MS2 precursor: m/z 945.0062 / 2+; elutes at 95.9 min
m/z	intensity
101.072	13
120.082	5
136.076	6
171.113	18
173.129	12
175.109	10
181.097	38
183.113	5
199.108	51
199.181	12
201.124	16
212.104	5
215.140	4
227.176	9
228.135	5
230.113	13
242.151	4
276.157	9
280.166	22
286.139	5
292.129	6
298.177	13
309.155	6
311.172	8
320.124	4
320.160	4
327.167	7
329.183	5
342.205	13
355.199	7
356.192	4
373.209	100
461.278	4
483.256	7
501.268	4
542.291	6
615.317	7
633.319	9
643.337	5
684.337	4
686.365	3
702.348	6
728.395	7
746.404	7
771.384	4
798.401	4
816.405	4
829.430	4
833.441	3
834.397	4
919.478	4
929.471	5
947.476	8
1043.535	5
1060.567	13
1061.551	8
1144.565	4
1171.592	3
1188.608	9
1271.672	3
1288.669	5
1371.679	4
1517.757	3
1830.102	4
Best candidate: LLDFGSLSNLQVTQPTVG
How sure: 99%
Alternative assignments: -
Modifications: none; Formula: C84H137N21O28; Monoisotopic mass: 1887.9942 Da; Matched intensity: 84%; Bonds covered: 12 of 17; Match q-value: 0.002; Neutral mass: 1887.998 Da; Peptide ends: one end was not made by the enzyme; Order not shown by the fragments: F4-S6, V12-T13, V17-G18
Interpreted peaks: {"373.209": "y4", "199.108": "int(PT)", "181.097": "int(PT-H2O)", "280.166": "int(PTV-H2O)", "171.113": "int(PT-CO)", "201.124": "int(SL)", "101.072": "Imm-Q", "1060.567": "b10", "230.113": "int(TQ)", "298.177": "int(PTV)", "342.205": "b3", "173.129": "int(SL-CO)", "199.181": "a2", "175.109": "y2", "227.176": "b2", "276.157": "y3", "633.319": "b6", "1188.608": "b11", "947.476": "b9", "311.172": "int(QVT-H2O)", "483.256": "y5-H2O", "746.404": "b7", "355.199": "y4-H2O", "327.167": "int(TQP)", "728.395": "b7-H2O", "615.317": "b6-H2O", "309.155": "int(TQP-H2O)", "292.129": "int(FGS)", "929.471": "b9-H2O", "120.082": "Imm-F", "183.113": "int(SL-H2O)", "212.104": "int(TQ-H2O)", "329.183": "int(QVT)", "228.135": "int(NL)", "1043.535": "b10-NH3", "356.192": "int(NLQ)", "320.124": "int(DFG)", "829.430": "y8", "501.268": "y5", "242.151": "int(LQ)", "833.441": "b8", "1171.592": "b11-NH3"}

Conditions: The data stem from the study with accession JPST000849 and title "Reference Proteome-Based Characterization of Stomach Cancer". The analysed material came from Homo sapiens. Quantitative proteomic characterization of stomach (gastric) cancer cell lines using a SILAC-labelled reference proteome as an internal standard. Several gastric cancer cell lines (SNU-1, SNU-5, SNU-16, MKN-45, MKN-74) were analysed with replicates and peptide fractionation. Sample conditions: strain: SNU-1; material: cells; health: stomach cancer; fraction: fraction 7. Cleaved with trypsin. Acquisition details: instrument Q Exactive, fragmentation HCD.